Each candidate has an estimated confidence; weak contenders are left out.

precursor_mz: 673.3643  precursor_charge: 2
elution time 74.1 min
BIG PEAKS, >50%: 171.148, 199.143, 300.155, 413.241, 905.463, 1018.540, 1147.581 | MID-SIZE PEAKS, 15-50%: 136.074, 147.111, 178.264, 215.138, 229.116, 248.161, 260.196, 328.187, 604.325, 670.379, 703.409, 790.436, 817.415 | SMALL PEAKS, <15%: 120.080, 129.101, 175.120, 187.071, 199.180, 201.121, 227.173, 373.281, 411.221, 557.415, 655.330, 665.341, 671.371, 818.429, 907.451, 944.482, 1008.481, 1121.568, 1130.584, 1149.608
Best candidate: VVELN(+0.98)SVNEITK (0.99)
Mods: deamidation on N5; Elemental formula: C58H100N14O22; Precursor mass error: +0.3 ppm; Intensity explained: 55%; Bonds covered: 8 of 11; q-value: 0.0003; Order taken from the database: N8-I10
Labelled peaks:
y1+: 147.111
y2+: 248.161
y5+: 604.325
y6+: 703.409
y7+: 790.436
y8+: 905.463
y9+: 1018.540
y10+: 1147.581
b2+: 199.143
b3+: 328.187
y1-H2O+: 129.101
a2+: 171.148
int IT: 215.138

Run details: The sample was digested using trypsin. Method used for fragmentation: HCD.